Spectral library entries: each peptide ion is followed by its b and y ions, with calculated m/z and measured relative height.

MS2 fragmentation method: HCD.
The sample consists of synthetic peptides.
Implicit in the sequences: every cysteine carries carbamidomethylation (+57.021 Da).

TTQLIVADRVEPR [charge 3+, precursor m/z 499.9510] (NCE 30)
mz[203.103] = 20 (b(2)+)
mz[272.172] = 63 (y(2)+)
mz[328.696] = 13 (y(5)++)
mz[331.161] = 6 (b(3)+)
mz[386.209] = 2 (y(6)++)
mz[401.214] = 1 (y(3)+)
mz[421.728] = 15 (y(7)++)
mz[444.245] = 4 (b(4)+)
mz[471.262] = 36 (y(8)++)
mz[499.785] = 3 (b(9)++)
mz[500.283] = 11 (y(4)+)
mz[527.804] = 63 (y(9)++)
mz[557.329] = 1 (b(5)+)
mz[584.346] = 82 (y(10)++)
mz[648.375] = 100 (y(11)++)
mz[656.384] = 2 (y(5)+)
mz[698.899] = 11 (y(12)++)
mz[941.516] = 1 (y(8)+)

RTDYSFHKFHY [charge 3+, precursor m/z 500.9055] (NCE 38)
mz[182.081] = 27 (y(1)+)
mz[258.156] = 7 (b(2)+)
mz[312.143] = 2 (b(5)++)
mz[319.140] = 50 (y(2)+)
mz[366.185] = 17 (y(5)++)
mz[373.183] = 100 (b(3)+)
mz[439.719] = 3 (y(6)++)
mz[454.206] = 7 (b(7)++)
mz[466.208] = 18 (y(3)+)
mz[483.235] = 3 (y(7)++)
mz[518.254] = 16 (b(8)++)
mz[536.246] = 34 (b(4)+)
mz[564.767] = 3 (y(8)++)
mz[591.788] = 12 (b(9)++)
mz[594.303] = 17 (y(4)+)
mz[622.280] = 2 (y(9)++)
mz[623.278] = 49 (b(5)+)
mz[660.318] = 3 (b(10)++)
mz[731.362] = 9 (y(5)+)
mz[770.347] = 35 (b(6)+)
mz[878.431] = 2 (y(6)+)
mz[907.406] = 8 (b(7)+)
mz[965.463] = 1 (y(7)+)
mz[1035.501] = 3 (b(8)+)
mz[1182.569] = 2 (b(9)+)

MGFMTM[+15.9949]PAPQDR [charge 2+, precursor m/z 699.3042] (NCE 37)
mz[175.119] = 27 (y(1)+)
mz[189.069] = 16 (b(2)+)
mz[290.146] = 4 (y(2)+)
mz[336.138] = 28 (b(3)+)
mz[515.257] = 25 (y(4)+)
mz[586.294] = 5 (y(5)+)
mz[683.347] = 100 (y(6)+)
mz[830.383] = 9 (y(7)+)
mz[931.430] = 11 (y(8)+)

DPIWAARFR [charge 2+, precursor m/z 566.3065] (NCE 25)
mz[175.119] = 1 (y(1)+)
mz[213.087] = 1 (b(2)+)
mz[322.187] = 1 (y(2)+)
mz[326.171] = 1 (b(3)+)
mz[403.725] = 1 (y(6)++)
mz[460.267] = 1 (y(7)++)
mz[508.793] = 100 (y(8)++)
mz[512.250] = 1 (b(4)+)
mz[549.326] = 1 (y(4)+)
mz[583.287] = 1 (b(5)+)
mz[620.363] = 1 (y(5)+)
mz[806.442] = 1 (y(6)+)
mz[810.426] = 1 (b(7)+)
mz[919.526] = 1 (y(7)+)
mz[957.494] = 1 (b(8)+)

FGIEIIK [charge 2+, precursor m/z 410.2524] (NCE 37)
mz[147.113] = 90 (y(1)+)
mz[205.097] = 30 (b(2)+)
mz[260.197] = 100 (y(2)+)
mz[318.181] = 13 (b(3)+)
mz[373.281] = 32 (y(3)+)
mz[447.224] = 11 (b(4)+)
mz[502.324] = 33 (y(4)+)
mz[615.408] = 11 (y(5)+)
mz[672.429] = 42 (y(6)+)

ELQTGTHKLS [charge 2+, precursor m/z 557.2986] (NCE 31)
mz[106.050] = 4 (y(1)+)
mz[110.071] = 6 (imm(H))
mz[219.134] = 26 (y(2)+)
mz[243.134] = 29 (b(2)+)
mz[321.682] = 1 (y(6)++)
mz[347.229] = 34 (y(3)+)
mz[371.193] = 21 (b(3)+)
mz[372.206] = 9 (y(7)++)
mz[436.235] = 33 (y(8)++)
mz[448.235] = 6 (b(8)++)
mz[472.240] = 6 (b(4)+)
mz[484.288] = 22 (y(4)+)
mz[492.777] = 20 (y(9)++)
mz[504.777] = 31 (b(9)++)
mz[585.336] = 10 (y(5)+)
mz[642.357] = 47 (y(6)+)
mz[743.405] = 100 (y(7)+)
mz[767.368] = 7 (b(7)+)
mz[871.463] = 35 (y(8)+)
mz[895.463] = 24 (b(8)+)
mz[984.547] = 1 (y(9)+)

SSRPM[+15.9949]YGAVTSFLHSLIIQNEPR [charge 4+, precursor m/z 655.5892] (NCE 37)
mz[175.119] = 47 (y(1)+)
mz[272.172] = 94 (y(2)+)
mz[288.134] = 10 (b(5)++)
mz[331.172] = 16 (b(3)+)
mz[398.176] = 36 (b(7)++)
mz[433.695] = 31 (b(8)++)
mz[515.257] = 54 (y(4)+)
mz[575.261] = 31 (b(5)+)
mz[603.833] = 17 (y(10)++)
mz[643.316] = 83 (y(5)+)
mz[756.400] = 63 (y(6)+)
mz[795.345] = 36 (b(7)+)
mz[819.391] = 42 (b(15)++)
mz[866.383] = 87 (b(8)+)
mz[869.484] = 47 (y(7)+)
mz[982.568] = 50 (y(8)+)
mz[1069.600] = 100 (y(9)+)
mz[1206.659] = 55 (y(10)+)

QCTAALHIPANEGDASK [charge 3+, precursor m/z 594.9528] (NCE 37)
mz[147.113] = 10 (y(1)+)
mz[234.145] = 11 (y(2)+)
mz[289.096] = 5 (b(2)+)
mz[305.182] = 12 (y(3)+)
mz[390.144] = 1 (b(3)+)
mz[391.684] = 5 (b(7)++)
mz[420.209] = 6 (y(4)+)
mz[444.707] = 12 (y(9)++)
mz[477.230] = 19 (y(5)+)
mz[532.218] = 5 (b(5)+)
mz[606.273] = 11 (y(6)+)
mz[645.302] = 8 (b(6)+)
mz[720.316] = 19 (y(7)+)
mz[782.361] = 5 (b(7)+)
mz[791.353] = 17 (y(8)+)
mz[888.406] = 100 (y(9)+)
mz[1001.490] = 10 (y(10)+)
mz[1138.549] = 2 (y(11)+)

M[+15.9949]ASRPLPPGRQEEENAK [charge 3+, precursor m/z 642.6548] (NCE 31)
mz[147.113] = 67 (y(1)+)
mz[218.150] = 48 (y(2)+)
mz[332.193] = 17 (y(3)+)
mz[385.205] = 12 (b(7)++)
mz[590.278] = 9 (y(5)+)
mz[604.322] = 9 (b(11)++)
mz[627.807] = 43 (y(11)++)
mz[668.843] = 16 (b(12)++)
mz[672.350] = 32 (b(6)+)
mz[732.876] = 25 (y(13)++)
mz[733.364] = 40 (b(13)++)
mz[797.886] = 62 (b(14)++)
mz[854.907] = 100 (b(15)++)
mz[890.426] = 71 (b(16)++)

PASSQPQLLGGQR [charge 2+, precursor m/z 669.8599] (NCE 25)
mz[169.097] = 11 (b(2)+)
mz[175.119] = 1 (y(1)+)
mz[256.129] = 11 (b(3)+)
mz[343.161] = 4 (b(4)+)
mz[417.220] = 15 (y(4)+)
mz[434.754] = 3 (y(8)++)
mz[471.220] = 32 (b(5)+)
mz[498.783] = 1 (y(9)++)
mz[530.305] = 9 (y(5)+)
mz[568.273] = 1 (b(6)+)
mz[585.815] = 4 (y(11)++)
mz[621.333] = 3 (y(12)++)
mz[643.389] = 4 (y(6)+)
mz[696.331] = 1 (b(7)+)
mz[771.447] = 3 (y(7)+)
mz[809.415] = 4 (b(8)+)
mz[868.500] = 100 (y(8)+)
mz[922.499] = 8 (b(9)+)
mz[979.521] = 2 (b(10)+)
mz[996.559] = 9 (y(9)+)
mz[1083.591] = 9 (y(10)+)
mz[1164.601] = 1 (b(12)+)
mz[1170.623] = 16 (y(11)+)
mz[1241.660] = 3 (y(12)+)